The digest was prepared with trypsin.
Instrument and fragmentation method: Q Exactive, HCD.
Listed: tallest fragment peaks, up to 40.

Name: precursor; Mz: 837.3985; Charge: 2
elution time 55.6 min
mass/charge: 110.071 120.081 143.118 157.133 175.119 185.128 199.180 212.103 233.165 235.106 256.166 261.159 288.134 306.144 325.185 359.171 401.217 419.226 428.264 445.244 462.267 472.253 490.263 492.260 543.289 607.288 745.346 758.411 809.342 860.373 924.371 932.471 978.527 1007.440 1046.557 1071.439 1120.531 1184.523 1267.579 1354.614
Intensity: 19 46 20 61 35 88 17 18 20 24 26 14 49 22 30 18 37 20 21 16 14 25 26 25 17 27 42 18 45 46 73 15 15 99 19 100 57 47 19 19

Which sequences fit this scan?
ALASFLFDSDDAM[Oxidation]VR
Estimated confidence: 99%

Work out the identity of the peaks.
| m/z | ion |
|---|---|
| 1071.439 | y9 |
| 1007.440 | y9-64 |
| 185.128 | b2 |
| 924.371 | y8 |
| 157.133 | a2 |
| 1120.531 | y10-64 |
| 288.134 | ASF-18 internal |
| 1184.523 | y10 |
| 120.081 | Imm-F |
| 860.373 | y8-64 |
| 809.342 | y7 |
| 745.346 | y7-64 |
| 175.119 | y1 |
| 325.185 | b4-18 |
| 607.288 | y5 |
| 256.166 | b3 |
| 490.263 | b5 |
| 472.253 | b5-18 |
| 492.260 | y4 |
| 235.106 | SF internal |
| 306.144 | ASF internal |
| 428.264 | y4-64 |
| 233.165 | FL-28 internal |
| 419.226 | LASF internal |
| 543.289 | y5-64 |
| 261.159 | FL internal |
| 462.267 | a5 |

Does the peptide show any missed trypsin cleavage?
Missed cleavages: none.

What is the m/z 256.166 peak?
That's b3 at m/z 256.166, in other words the first 3 residues (ALA), charge 1+.

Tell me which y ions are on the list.
y1, y4, y5, y7, y8, y9 and y10.

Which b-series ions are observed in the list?
b2, b3 and b5.